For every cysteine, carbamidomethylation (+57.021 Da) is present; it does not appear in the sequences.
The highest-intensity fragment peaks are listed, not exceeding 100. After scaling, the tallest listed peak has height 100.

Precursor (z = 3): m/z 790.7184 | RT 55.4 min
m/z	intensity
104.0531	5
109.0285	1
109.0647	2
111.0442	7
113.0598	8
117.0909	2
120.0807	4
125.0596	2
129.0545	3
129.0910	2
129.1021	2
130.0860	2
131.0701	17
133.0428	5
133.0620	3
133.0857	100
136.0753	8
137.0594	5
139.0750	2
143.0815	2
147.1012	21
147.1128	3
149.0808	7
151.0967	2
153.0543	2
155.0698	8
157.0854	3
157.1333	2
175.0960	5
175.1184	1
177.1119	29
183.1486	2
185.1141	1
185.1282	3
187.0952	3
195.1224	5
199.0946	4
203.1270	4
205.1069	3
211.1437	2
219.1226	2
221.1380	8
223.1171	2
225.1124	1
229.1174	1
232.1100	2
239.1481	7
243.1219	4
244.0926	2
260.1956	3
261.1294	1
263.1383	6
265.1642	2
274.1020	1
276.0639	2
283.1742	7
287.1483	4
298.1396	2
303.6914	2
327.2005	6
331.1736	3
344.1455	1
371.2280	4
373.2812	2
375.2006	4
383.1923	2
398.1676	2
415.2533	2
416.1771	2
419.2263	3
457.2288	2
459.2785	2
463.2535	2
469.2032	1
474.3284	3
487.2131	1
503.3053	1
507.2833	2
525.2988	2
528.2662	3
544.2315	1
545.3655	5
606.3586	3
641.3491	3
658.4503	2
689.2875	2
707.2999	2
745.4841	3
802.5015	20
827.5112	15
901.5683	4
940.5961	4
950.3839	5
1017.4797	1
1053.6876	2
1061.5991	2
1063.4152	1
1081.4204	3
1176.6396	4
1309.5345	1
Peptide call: AATGDAGYQDMLDCVGSIATLLK, probability 99%
Monoisotopic mass: 2369.1243 Da; Error: +3.8 ppm; Matched intensity: 20%; Bond coverage: 18 of 22; Neutral mass: 2369.133 Da; Residues the ladder does not order: T3-D5, Q9-D10
What each peak is: 104.0531 immonium M; 129.1021 y1-H2O; 130.0860 y1-NH3; 133.0428 immonium C(cam); 136.0753 immonium Y; 143.0815 b2; 147.1128 y1; 260.1956 y2; 373.2812 y3; 398.1676 b5-H2O; 416.1771 b5; 469.2032 b6-H2O; 474.3284 y4; 487.2131 b6; 544.2315 b7; 545.3655 y5; 658.4503 y6; 689.2875 b8-H2O; 707.2999 b8; 745.4841 y7; 802.5015 y8; 901.5683 y9; 950.3839 b10; 1061.5991 y10; 1063.4152 b11-H2O; 1081.4204 b11; 1176.6396 y11; 1309.5345 b13

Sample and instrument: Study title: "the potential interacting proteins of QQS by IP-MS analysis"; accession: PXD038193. Taxon: Arabidopsis thaliana. Sample details: material: anthers; time: flower stage 12-15; genotype: wild type; extract: anti-FLAG immunoprecipitation. Enzyme used for proteolysis: trypsin. These are HCD spectra acquired on LTQ.